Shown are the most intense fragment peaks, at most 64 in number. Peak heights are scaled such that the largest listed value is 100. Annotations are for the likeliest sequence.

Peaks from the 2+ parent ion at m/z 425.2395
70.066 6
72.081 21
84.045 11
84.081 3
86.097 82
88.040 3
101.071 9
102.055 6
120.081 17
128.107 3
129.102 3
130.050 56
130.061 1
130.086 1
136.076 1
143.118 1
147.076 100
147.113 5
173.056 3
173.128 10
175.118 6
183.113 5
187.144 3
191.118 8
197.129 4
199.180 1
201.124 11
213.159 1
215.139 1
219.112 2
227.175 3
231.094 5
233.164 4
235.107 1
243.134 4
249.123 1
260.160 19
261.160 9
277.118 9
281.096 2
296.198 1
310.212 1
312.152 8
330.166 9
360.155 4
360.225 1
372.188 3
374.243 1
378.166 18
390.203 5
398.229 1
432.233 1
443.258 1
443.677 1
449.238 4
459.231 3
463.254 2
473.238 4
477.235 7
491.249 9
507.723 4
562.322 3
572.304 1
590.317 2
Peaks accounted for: y1 +Q (147.076), y2 +L (260.160), b2 +VT (201.124), b3 +E (330.166), b4 +F (477.235), b5 +L (590.317), y1-NH3 (130.050), y2-NH3 (243.134), b2-H2O (183.113), b3-H2O (312.152), b5-H2O (572.304), a2 (173.128), a4 (449.238), a5 (562.322), LL-CO internal (199.180), LL internal (227.175), FL-CO internal (233.164), EF-CO internal (249.123), FL internal (261.160), EF internal (277.118), TEF-H2O internal (360.155), FLL internal (374.243), TEF internal (378.166), EFL internal (390.203), TEFL internal (491.249), imm. V (72.081), imm. E-H2O (84.045), imm. L/I (86.097), imm. Q (101.071), imm. E (102.055), imm. F (120.081)
Top hit: VTEFLLQ
Estimated probability: 95%
Lower-ranked matches: none
Chemical formula: C40H64N8O12; Precursor error: +0.1 ppm; Share of listed intensity explained: 83%; Bonds covered: 5 of 6; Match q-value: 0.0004; Source protein: AB hydrolase-1 domain-containing protein (PSYICH_LOCUS13468, A0A9P0D9W1); Taxon: Psylliodes chrysocephalus; Order taken from the database: V1-T2

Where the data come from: The analysed material came from Psylliodes chrysocephalus. The proteins underwent trypsin digestion. Fragmentation: HCD; instrument: Q Exactive.